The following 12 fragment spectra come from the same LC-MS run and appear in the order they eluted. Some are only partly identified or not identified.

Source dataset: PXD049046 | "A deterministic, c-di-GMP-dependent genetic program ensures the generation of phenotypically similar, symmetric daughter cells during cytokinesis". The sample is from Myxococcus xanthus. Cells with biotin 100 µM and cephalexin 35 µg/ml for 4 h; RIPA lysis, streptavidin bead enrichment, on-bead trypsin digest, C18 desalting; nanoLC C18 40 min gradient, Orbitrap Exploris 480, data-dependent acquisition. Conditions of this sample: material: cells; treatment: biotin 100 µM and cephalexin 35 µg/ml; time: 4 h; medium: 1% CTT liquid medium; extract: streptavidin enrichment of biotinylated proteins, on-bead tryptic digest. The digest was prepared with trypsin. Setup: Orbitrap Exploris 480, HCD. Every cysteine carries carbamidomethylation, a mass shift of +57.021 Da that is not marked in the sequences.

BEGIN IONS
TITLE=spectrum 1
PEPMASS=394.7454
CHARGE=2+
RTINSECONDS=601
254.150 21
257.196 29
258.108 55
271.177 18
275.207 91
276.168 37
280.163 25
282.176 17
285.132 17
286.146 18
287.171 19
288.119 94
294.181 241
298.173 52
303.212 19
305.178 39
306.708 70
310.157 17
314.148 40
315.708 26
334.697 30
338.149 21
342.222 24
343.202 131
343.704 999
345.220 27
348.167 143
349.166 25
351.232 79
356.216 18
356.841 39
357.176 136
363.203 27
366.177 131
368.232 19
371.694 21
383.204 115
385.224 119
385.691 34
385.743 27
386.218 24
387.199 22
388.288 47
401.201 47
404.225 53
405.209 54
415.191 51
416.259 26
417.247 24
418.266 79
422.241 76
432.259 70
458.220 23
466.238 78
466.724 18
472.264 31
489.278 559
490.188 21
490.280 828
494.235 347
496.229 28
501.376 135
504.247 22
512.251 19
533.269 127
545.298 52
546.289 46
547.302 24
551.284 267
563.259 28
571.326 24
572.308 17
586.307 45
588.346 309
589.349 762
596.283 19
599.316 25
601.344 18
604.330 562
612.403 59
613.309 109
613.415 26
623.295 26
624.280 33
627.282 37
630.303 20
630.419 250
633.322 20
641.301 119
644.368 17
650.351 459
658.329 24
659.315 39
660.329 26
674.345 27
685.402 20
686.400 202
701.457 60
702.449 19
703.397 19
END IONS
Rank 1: SAELIKK
Estimated confidence: probable
Elemental formula: C35H65N9O11
Calculated monoisotopic mass: 787.4804 Da
Precursor error: -5.2 ppm
Backbone bonds with an ion: 5 of 6
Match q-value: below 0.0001
From protein: Translation initiation factor IF-2 (infB, Q1DAM6)
Neutral mass: 787.476 Da
Peak annotations: 257.196 is y2-18 | 275.207 is y2 | 288.119 is b3 | 306.708 is y5-18(2+) | 315.708 is y5(2+) | 342.222 is y6-18(2+) | 351.232 is y6(2+) | 385.743 is precursor-18(2+) | 388.288 is y3 | 401.201 is b4 | 501.376 is y4 | 612.403 is y5-18 | 630.419 is y5 | 701.457 is y6
Apparently also in the isolation window: TPVGSGIR (2+, m/z 393.73): 432.259 is y4 | 489.278 is y5 | 588.346 is y6 | 685.402 is y7

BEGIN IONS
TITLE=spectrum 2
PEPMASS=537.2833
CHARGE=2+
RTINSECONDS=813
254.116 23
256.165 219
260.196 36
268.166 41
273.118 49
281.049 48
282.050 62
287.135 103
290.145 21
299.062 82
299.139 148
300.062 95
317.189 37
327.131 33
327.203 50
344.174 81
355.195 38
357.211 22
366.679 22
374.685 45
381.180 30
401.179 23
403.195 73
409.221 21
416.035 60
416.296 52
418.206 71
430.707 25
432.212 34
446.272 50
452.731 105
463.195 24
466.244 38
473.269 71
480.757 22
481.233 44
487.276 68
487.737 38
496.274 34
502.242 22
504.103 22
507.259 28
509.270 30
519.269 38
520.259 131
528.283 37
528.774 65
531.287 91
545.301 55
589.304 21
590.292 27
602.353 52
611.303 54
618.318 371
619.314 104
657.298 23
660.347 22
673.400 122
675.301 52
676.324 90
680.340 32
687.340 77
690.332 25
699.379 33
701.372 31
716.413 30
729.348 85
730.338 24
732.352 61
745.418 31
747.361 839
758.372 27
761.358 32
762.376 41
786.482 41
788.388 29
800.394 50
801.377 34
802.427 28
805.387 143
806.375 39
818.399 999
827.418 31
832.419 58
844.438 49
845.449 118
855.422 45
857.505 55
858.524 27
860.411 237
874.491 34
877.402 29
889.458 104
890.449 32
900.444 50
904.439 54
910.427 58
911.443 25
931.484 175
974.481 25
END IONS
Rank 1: AAIAESLNER
Estimated confidence: secure
Elemental formula: C44H76N14O17
Calculated monoisotopic mass: 1072.5513 Da
Precursor error: +0.7 ppm
Backbone bonds with an ion: 6 of 9
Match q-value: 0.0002
Neutral mass: 1072.552 Da
Peak annotations: 256.165 is b3 | 287.135 is y2-17 | 327.203 is b4 | 401.179 is y3-17 | 418.206 is y3 | 466.244 is y8(2+) | 528.774 is precursor-17(2+) | 531.287 is y4 | 618.318 is y5 | 729.348 is y6-18 | 730.338 is y6-17 | 747.361 is y6 | 800.394 is y7-18 | 801.377 is y7-17 | 818.399 is y7 | 931.484 is y8

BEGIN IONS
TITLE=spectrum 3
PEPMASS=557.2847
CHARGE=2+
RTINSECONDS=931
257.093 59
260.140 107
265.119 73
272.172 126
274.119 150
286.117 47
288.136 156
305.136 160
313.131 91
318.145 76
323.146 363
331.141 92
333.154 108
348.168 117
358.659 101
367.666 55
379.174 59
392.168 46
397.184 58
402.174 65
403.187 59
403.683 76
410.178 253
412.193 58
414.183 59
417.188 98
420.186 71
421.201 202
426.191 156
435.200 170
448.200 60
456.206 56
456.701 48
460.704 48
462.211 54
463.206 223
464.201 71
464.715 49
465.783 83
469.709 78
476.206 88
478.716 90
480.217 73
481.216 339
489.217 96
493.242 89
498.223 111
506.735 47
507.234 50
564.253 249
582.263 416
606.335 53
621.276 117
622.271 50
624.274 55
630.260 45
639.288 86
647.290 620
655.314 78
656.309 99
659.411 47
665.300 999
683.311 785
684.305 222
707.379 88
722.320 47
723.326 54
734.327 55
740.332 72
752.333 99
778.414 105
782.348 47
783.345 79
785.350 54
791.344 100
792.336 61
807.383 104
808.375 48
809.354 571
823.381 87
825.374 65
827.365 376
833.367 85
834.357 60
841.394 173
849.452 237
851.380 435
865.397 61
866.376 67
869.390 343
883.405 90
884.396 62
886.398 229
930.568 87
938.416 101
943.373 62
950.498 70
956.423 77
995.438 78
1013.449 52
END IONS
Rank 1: YTAATLGAMSK
Estimated confidence: probable
Elemental formula: C48H80N12O16S
Calculated monoisotopic mass: 1112.5536 Da
Precursor error: +1.1 ppm
Backbone bonds with an ion: 6 of 10
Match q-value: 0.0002
Neutral mass: 1112.555 Da
Peak annotations: 265.119 is b2 | 318.145 is b3-18 | 493.242 is y5 | 606.335 is y6 | 707.379 is y7 | 778.414 is y8 | 849.452 is y9 | 950.498 is y10

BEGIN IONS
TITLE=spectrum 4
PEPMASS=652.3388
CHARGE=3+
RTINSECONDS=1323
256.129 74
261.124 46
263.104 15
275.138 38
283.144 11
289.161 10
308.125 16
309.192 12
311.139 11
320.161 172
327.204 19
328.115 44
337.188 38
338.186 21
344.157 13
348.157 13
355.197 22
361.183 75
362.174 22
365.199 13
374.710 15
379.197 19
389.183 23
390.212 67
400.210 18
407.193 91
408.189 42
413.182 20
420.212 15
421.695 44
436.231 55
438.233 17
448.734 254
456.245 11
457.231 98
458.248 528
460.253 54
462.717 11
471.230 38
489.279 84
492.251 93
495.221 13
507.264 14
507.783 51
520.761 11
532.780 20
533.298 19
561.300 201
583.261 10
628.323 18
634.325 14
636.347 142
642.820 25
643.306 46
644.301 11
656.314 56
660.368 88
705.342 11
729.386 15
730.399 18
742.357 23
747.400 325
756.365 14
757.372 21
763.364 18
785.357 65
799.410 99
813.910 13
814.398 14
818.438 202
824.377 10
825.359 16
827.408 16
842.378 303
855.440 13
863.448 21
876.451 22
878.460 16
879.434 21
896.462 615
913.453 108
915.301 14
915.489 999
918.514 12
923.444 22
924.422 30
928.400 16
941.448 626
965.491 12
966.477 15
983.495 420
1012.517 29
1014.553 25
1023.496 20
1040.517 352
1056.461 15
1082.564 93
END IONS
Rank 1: NALHGYEGVVPASVTVGER
Estimated confidence: secure
Elemental formula: C85H135N25O28
Calculated monoisotopic mass: 1953.9908 Da
Precursor error: +1.9 ppm
Backbone bonds with an ion: 12 of 18
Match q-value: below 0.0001
Neutral mass: 1953.995 Da
Peak annotations: 256.129 is int(PAS) | 344.157 is y3-17 | 355.197 is int(VPAS) | 361.183 is y3 | 365.199 is y7-18(2+) | 413.182 is b8-17(2+) | 421.695 is b8(2+) | 436.231 is b4 | 456.245 is int(PASVT) | 458.248 is y9(2+) | 460.253 is y4 | 462.717 is b9-17(2+) | 471.230 is b9(2+) | 507.783 is y10(2+) | 520.761 is b10(2+) | 561.300 is y5 | 628.323 is a6 | 656.314 is b6 | 660.368 is y6 | 729.386 is y7-18 | 747.400 is y7 | 785.357 is b7 | 818.438 is y8 | 824.377 is b8-18 | 825.359 is b8-17 | 842.378 is b8 | 876.451 is y17-18(2+) | 913.453 is a9 | 915.489 is y9 | 923.444 is b9-18 | 924.422 is b9-17 | 941.448 is b9 | 1012.517 is a10 | 1014.553 is y10 | 1023.496 is b10-17 | 1040.517 is b10
Apparently also in the isolation window: GYVSPYFVTNR (2+, m/z 651.83): 289.161 is y2 | 320.161 is b3 | 390.212 is y3 | 407.193 is b4 | 489.279 is y4 | 636.347 is y5 | 799.410 is y6 | 896.462 is y7 | 983.495 is y8 | 1082.564 is y9

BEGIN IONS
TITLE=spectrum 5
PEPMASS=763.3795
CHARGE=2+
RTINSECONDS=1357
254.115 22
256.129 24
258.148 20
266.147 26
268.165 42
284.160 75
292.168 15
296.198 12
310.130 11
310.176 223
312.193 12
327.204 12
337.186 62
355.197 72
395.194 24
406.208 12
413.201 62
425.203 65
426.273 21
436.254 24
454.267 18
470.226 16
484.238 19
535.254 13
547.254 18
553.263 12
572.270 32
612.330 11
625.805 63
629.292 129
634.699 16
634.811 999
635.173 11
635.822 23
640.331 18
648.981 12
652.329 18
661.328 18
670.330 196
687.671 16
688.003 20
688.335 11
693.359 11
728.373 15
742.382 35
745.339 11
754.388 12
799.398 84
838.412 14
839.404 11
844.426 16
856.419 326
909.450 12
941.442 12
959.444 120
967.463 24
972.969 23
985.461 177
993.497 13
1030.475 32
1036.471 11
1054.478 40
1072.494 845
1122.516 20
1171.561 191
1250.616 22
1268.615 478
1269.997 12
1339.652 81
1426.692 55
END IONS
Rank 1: VSAPVSEGGLGFDYK
Estimated confidence: secure
Elemental formula: C69H104N16O23
Calculated monoisotopic mass: 1524.7460 Da
Precursor error: -1.0 ppm
Backbone bonds with an ion: 13 of 14
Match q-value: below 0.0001
From protein: 1,4-alpha-glucan branching enzyme GlgB (glgB, Q1D654)
Neutral mass: 1524.744 Da
Peak annotations: 256.129 is int(SAP) | 258.148 is b3 | 268.165 is int(APV) | 284.160 is int(PVS) | 292.168 is y2-18 | 310.176 is y2 | 327.204 is a4 | 337.186 is b4-18 | 355.197 is b4 | 413.201 is int(PVSE) | 425.203 is y3 | 426.273 is a5 | 436.254 is b5-18 | 454.267 is b5 | 470.226 is int(PVSEG) | 572.270 is y4 | 625.805 is y12-18(2+) | 629.292 is y5 | 634.811 is y12(2+) | 652.329 is b7-18 | 661.328 is y13-18(2+) | 742.382 is y6 | 799.398 is y7 | 838.412 is y8-18 | 856.419 is y8 | 985.461 is y9 | 1054.478 is y10-18 | 1072.494 is y10 | 1171.561 is y11 | 1268.615 is y12 | 1339.652 is y13 | 1426.692 is y14

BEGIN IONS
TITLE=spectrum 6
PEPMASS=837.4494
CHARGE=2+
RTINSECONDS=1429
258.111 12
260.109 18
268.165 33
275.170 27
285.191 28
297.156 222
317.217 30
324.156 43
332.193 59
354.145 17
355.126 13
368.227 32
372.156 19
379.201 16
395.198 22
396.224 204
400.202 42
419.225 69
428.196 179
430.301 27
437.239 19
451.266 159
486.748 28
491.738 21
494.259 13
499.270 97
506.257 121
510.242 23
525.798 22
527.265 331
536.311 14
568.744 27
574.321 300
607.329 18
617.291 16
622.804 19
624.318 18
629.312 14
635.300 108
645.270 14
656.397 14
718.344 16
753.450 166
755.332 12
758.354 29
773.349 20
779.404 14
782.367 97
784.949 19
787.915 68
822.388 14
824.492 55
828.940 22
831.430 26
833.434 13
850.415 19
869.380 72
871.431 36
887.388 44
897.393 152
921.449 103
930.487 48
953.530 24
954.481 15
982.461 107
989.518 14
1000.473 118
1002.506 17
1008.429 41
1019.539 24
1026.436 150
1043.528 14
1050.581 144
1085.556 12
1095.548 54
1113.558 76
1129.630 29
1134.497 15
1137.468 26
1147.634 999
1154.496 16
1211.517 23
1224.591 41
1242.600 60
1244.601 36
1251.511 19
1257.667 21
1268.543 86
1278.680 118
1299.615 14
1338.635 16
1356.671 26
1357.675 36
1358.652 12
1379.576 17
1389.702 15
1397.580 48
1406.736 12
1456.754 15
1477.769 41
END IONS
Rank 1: VPAQMPPEAPPELVAK
Estimated confidence: secure
Elemental formula: C76H124N18O22S
Calculated monoisotopic mass: 1672.8858 Da
Precursor error: -0.9 ppm
Backbone bonds with an ion: 13 of 15
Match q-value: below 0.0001
Neutral mass: 1672.884 Da
Peak annotations: 260.109 is int(QM) | 268.165 is b3 | 297.156 is int(PAQ) | 317.217 is y3 | 324.156 is int(PPE) | 368.227 is a4 | 379.201 is b4-17 | 396.224 is b4 | 428.196 is int(PAQM) | 430.301 is y4 | 437.239 is int(PPEL) | 499.270 is a5 | 510.242 is b5-17 | 525.798 is y10(2+) | 527.265 is b5 | 536.311 is int(PPELV) | 574.321 is y11(2+) | 624.318 is b6 | 656.397 is y6 | 753.450 is y7 | 779.404 is y15-17(2+) | 787.915 is y15(2+) | 824.492 is y8 | 828.940 is precursor-17(2+) | 850.415 is b8 | 921.449 is b9 | 953.530 is y9 | 1050.581 is y10 | 1129.630 is y11-18 | 1147.634 is y11 | 1244.601 is b12 | 1278.680 is y12 | 1357.675 is b13 | 1389.702 is y13-17 | 1406.736 is y13 | 1456.754 is b14 | 1477.769 is y14
Apparently also in the isolation window: EIETYHNLLEGGQEDFESSGAGK (3+, m/z 837.38): 275.170 is y3 | 332.193 is y4 | 419.225 is y5 | 506.257 is y6 | 635.300 is y7 | 773.349 is b6 | 782.367 is y8 | 887.388 is b7 | 897.393 is y9 | 1000.473 is b8 | 1026.436 is y10 | 1113.558 is b9 | 1154.496 is y11 | 1211.517 is y12 | 1242.600 is b10 | 1268.543 is y13 | 1299.615 is b11 | 1397.580 is y14

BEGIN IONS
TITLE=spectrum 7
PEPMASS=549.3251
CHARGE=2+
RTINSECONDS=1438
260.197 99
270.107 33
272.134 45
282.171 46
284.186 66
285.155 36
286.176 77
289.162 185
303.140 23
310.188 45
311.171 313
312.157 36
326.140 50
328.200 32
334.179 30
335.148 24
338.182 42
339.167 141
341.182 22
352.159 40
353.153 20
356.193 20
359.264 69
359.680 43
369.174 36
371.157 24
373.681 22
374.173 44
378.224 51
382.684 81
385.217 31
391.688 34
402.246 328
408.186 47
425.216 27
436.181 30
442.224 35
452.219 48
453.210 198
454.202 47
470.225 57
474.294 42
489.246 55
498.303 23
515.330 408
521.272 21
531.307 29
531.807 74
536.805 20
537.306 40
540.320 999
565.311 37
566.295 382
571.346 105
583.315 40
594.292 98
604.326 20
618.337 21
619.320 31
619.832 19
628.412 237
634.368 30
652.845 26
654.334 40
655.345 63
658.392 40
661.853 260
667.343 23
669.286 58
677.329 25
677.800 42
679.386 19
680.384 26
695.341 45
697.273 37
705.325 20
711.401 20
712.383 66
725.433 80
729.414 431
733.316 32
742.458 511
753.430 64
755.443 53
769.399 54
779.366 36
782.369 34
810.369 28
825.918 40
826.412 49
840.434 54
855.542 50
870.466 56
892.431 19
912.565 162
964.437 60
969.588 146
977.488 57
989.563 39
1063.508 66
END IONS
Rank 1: QGGINLLINR
Estimated confidence: secure
Elemental formula: C47H84N16O14
Calculated monoisotopic mass: 1096.6353 Da
Precursor error: +0.3 ppm
Backbone bonds with an ion: 8 of 9
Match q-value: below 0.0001
Neutral mass: 1096.636 Da
Peak annotations: 272.134 is y2-17 | 285.155 is int(GIN) | 289.162 is y2 | 328.200 is a4 | 338.182 is b4-18 | 339.167 is b4-17 | 356.193 is b4 | 385.217 is y3-17 | 402.246 is y3 | 453.210 is b5-17 | 498.303 is y4-17 | 515.330 is y4 | 540.320 is precursor-18(2+) | 565.311 is b6-18 | 566.295 is b6-17 | 583.315 is b6 | 628.412 is y5 | 725.433 is y6-17 | 742.458 is y6 | 855.542 is y7 | 912.565 is y8 | 969.588 is y9

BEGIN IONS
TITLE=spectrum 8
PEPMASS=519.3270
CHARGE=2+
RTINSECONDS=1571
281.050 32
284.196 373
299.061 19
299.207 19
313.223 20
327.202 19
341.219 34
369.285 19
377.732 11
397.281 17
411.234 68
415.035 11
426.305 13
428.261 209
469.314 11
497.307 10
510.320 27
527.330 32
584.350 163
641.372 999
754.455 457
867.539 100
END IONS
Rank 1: GILLGGVPGVR
Estimated confidence: secure
Elemental formula: C47H84N14O12
Calculated monoisotopic mass: 1036.6393 Da
Precursor error: +0.1 ppm
Backbone bonds with an ion: 6 of 10
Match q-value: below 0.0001
Neutral mass: 1036.639 Da
Peak annotations: 284.196 is b3 | 327.202 is int(LGGV) | 341.219 is int(LLGG) | 369.285 is a4 | 377.732 is y8(2+) | 397.281 is b4 | 411.234 is y4-17 | 428.261 is y4 | 510.320 is precursor-18(2+) | 527.330 is y5 | 584.350 is y6 | 641.372 is y7 | 754.455 is y8 | 867.539 is y9

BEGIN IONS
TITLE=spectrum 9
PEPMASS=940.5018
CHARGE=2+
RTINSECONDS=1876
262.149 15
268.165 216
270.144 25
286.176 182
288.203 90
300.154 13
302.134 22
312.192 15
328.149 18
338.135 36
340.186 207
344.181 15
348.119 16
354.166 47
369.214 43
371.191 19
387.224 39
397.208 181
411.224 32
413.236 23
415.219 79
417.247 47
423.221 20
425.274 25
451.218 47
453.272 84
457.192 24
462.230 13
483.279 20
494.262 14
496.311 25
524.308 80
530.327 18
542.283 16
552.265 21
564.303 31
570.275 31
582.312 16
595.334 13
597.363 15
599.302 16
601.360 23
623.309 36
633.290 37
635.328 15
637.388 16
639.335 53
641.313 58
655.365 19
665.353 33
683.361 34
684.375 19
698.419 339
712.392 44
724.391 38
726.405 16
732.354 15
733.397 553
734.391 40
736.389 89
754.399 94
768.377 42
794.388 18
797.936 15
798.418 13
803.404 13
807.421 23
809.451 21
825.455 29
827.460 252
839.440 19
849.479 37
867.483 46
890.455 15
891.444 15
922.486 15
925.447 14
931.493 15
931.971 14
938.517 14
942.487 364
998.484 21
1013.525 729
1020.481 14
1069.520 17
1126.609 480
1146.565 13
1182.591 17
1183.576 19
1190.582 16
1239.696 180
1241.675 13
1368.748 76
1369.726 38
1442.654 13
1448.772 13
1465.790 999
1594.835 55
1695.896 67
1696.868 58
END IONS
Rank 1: AITEPELLADEPALELR
Estimated confidence: secure
Elemental formula: C83H138N20O29
Calculated monoisotopic mass: 1878.9939 Da
Precursor error: -2.6 ppm
Backbone bonds with an ion: 14 of 16
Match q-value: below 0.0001
From protein: Chaperone protein HtpG (htpG, Q1CZI7)
Neutral mass: 1878.989 Da
Peak annotations: 268.165 is b3-18 | 286.176 is b3 | 288.203 is y2 | 300.154 is int(LAD) | 328.149 is int(TEP) | 340.186 is int(PEL) | 344.181 is int(ITE) | 387.224 is a4 | 397.208 is b4-18 | 411.224 is int(EPAL) | 413.236 is int(LLAD) | 415.219 is b4 | 417.247 is y3 | 453.272 is int(PELL) | 457.192 is int(TEPE) | 494.262 is b5-18 | 524.308 is int(PELLA) | 530.327 is y4 | 601.360 is y5 | 623.309 is b6-18 | 639.335 is int(PELLAD) | 641.313 is b6 | 698.419 is y6 | 724.391 is y13-18(2+) | 726.405 is a7 | 733.397 is y13(2+) | 736.389 is b7-18 | 754.399 is b7 | 809.451 is y7-18 | 827.460 is y7 | 839.440 is y15-18(2+) | 849.479 is b8-18 | 867.483 is b8 | 931.493 is precursor-18(2+) | 938.517 is b9 | 942.487 is y8 | 1013.525 is y9 | 1126.609 is y10 | 1182.591 is b11 | 1239.696 is y11 | 1368.748 is y12 | 1448.772 is y13-17 | 1465.790 is y13 | 1594.835 is y14 | 1695.896 is y15

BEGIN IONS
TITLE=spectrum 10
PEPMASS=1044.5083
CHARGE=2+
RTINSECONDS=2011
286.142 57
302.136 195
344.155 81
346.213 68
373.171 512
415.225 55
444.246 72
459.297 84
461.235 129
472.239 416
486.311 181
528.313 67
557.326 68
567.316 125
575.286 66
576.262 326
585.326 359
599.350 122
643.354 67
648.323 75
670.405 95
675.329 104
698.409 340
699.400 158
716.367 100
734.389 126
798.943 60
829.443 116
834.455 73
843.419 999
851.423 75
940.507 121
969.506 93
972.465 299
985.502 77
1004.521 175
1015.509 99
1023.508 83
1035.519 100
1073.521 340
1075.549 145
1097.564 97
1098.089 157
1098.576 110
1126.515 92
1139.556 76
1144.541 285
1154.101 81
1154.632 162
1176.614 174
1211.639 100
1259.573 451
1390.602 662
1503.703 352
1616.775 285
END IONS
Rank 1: SDVAVLLMDATEPAVDQDAK
Estimated confidence: secure
Elemental formula: C88H146N22O34S
Calculated monoisotopic mass: 2087.0093 Da
Precursor error: -3.4 ppm
Backbone bonds with an ion: 13 of 19
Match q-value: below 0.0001
From protein: GTPase Der (der, Q1D5X5)
Neutral mass: 2087.002 Da
Peak annotations: 286.142 is int(DVA) | 302.136 is b3 | 373.171 is b4 | 444.246 is a5 | 461.235 is y4 | 472.239 is b5 | 557.326 is a6 | 567.316 is b6-18 | 576.262 is y5 | 585.326 is b6 | 675.329 is y6 | 698.409 is b7 | 829.443 is b8 | 843.419 is y8 | 972.465 is y9 | 1015.509 is b10 | 1035.519 is precursor-18(2+) | 1073.521 is y10 | 1144.541 is y11 | 1259.573 is y12 | 1390.602 is y13 | 1503.703 is y14 | 1616.775 is y15

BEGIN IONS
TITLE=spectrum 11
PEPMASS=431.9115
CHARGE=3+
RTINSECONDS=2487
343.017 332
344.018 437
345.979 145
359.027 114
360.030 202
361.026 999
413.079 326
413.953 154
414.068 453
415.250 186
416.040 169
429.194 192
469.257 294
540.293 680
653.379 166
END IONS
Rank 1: VAVEEIIAFFR
Estimated confidence: probable
Elemental formula: C62H96N14O16
Calculated monoisotopic mass: 1292.7129 Da
Precursor error: -0.2 ppm
Backbone bonds with an ion: 3 of 10
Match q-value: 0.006
From protein: Zf-TFIIB domain-containing protein (HNV28_35655, A0A7Y4IQT5)
Neutral mass: 1292.713 Da
Peak annotations: 469.257 is y3 | 540.293 is y4 | 653.379 is y5

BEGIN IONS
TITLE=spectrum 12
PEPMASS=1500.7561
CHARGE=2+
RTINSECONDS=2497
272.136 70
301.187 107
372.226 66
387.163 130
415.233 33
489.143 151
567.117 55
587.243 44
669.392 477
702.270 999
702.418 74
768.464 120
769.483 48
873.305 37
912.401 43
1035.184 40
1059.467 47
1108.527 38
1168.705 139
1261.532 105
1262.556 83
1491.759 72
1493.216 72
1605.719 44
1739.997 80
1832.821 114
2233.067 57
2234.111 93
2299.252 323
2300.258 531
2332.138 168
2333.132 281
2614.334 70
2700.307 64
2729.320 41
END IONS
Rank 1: RDDAEDPIFSDTLELDLSTVVPSLAGPK
Estimated confidence: uncertain
Could also be: RDDAEDPLFSDTLELDLSTVVPSLAGPK (uncertain)
These differ only by I and L, which have the same mass.
Neutral mass: 2999.498 Da
Peak annotations for the leading candidate: 272.136 is b2 | 301.187 is y3 | 372.226 is y4 | 387.163 is b3 | 587.243 is b5 | 669.392 is y7 | 702.270 is b6 | 768.464 is y8 | 912.401 is b8 | 1059.467 is b9 | 1108.527 is b20-17(2+) | 1168.705 is y12 | 1261.532 is b11 | 1491.759 is precursor-18(2+) | 1739.997 is y17 | 1832.821 is b16 | 2233.067 is b20 | 2299.252 is y22 | 2300.258 is y22 iso1 | 2332.138 is b21 | 2333.132 is b21 iso1 | 2614.334 is y25 | 2700.307 is b25